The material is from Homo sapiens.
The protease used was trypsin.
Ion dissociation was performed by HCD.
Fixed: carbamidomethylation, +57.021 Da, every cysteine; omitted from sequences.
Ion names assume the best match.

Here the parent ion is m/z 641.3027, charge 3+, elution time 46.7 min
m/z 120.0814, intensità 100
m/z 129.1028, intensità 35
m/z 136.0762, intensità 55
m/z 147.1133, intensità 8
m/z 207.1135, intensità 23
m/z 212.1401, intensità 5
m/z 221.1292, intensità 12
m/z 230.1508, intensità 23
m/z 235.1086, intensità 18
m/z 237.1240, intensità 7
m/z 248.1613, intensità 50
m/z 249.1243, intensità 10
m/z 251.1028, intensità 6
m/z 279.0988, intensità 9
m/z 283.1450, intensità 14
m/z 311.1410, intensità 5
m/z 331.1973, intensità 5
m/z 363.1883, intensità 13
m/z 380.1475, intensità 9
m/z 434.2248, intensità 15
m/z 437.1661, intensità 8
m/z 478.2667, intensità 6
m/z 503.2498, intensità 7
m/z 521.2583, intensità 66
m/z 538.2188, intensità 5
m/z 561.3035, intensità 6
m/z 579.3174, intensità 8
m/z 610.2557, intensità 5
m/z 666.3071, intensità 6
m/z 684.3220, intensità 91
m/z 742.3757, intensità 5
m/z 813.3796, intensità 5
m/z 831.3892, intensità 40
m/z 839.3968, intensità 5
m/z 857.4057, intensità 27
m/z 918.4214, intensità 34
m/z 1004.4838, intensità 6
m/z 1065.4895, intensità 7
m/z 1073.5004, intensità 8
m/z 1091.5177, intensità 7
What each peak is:
147.1133	y(1) +K
248.1613	y(2) +T
363.1883	y(3) +D
434.2248	y(4) +A
521.2583	y(5) +S
684.3220	y(6) +Y
831.3892	y(7) +F
918.4214	y(8) +S
1065.4895	y(9) +F
230.1508	b(2) +TK
331.1973	b(3) +T
478.2667	b(4) +F
579.3174	b(5) +T
742.3757	b(6) +Y
857.4057	b(7) +D
1004.4838	b(8) +F
129.1028	y(1)-H2O
503.2498	y(5)-H2O
666.3071	y(6)-H2O
813.3796	y(7)-H2O
212.1401	b(2)-H2O
561.3035	b(5)-H2O
839.3968	b(7)-H2O
1073.5004	b(9)-H2O
207.1135	internal FS-CO
221.1292	internal TF-CO
235.1086	internal FS
249.1243	internal TF
251.1028	internal YS
279.0988	internal YD
283.1450	internal FY-CO
311.1410	internal FY
380.1475	internal TYD
437.1661	internal YSAD
120.0814	imm(F)
136.0762	imm(Y)
Peptide call: TKTFTYDFSFYSADTK, 0.99
Modified residues: none | Elemental formula: C90H124N18O29 | Calculated mass: 1920.8782 Da | Precursor error: +4.2 ppm | Matched intensity: 97% | Bonds covered: 14 of 15 | Residues the ladder does not order: T1-K2